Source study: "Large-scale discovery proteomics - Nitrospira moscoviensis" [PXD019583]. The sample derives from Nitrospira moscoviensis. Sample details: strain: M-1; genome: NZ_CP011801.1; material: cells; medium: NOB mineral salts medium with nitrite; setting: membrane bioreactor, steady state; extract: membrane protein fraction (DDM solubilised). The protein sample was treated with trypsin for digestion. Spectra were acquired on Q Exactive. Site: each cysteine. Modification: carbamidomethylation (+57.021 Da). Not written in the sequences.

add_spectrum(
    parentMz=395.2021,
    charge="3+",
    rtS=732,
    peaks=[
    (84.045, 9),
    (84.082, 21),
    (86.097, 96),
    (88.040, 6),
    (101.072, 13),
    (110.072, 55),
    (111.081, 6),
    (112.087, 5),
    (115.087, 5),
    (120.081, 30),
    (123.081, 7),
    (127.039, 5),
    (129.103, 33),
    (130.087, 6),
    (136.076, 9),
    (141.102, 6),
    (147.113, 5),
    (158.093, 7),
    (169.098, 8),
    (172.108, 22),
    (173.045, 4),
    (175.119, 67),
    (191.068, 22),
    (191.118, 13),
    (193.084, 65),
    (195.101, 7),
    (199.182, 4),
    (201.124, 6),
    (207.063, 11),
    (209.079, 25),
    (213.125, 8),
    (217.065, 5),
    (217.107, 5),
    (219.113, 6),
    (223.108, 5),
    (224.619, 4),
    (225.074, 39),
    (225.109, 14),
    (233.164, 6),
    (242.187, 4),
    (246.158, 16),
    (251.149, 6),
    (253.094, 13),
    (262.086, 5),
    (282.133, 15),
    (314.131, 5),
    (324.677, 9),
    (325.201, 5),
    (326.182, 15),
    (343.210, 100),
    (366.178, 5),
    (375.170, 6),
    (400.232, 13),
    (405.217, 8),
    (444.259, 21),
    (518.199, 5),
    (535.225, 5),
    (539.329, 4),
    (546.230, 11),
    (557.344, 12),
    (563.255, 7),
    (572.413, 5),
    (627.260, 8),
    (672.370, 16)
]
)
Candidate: M(+15.99)NLHDLTPAR
Confidence in the match: near certain, 99%
Modifications: oxidation on M1
Elemental formula: C49H82N16O16S
Mass error: +2.5 ppm
Matched intensity: 53%
Backbone bonds with an ion: 8 of 9
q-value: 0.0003
Taxon: Nitrospira moscoviensis
Residues whose order the peaks leave open: M1-N2
Peak assignments: imm. L/I at 86.097 | imm. D at 88.040 | imm. H at 110.072 | imm. R-NH3 at 112.087 | PA-CO internal at 141.102 | y1-NH3 at 158.093 | PA internal at 169.098 | y3++ at 172.108 | y1 at 175.119 | y2 at 246.158 | LH internal at 251.149 | HD internal at 253.094 | b2 at 262.086 | b5++ at 314.131 | y3-H2O at 325.201 | y3-NH3 at 326.182 | y3 at 343.210 | LHD internal at 366.178 | b3 at 375.170 | y7++ at 405.217 | y4 at 444.259 | y5-H2O at 539.329 | y5 at 557.344 | b5-CH4SO at 563.255 | b5 at 627.260 | y6 at 672.370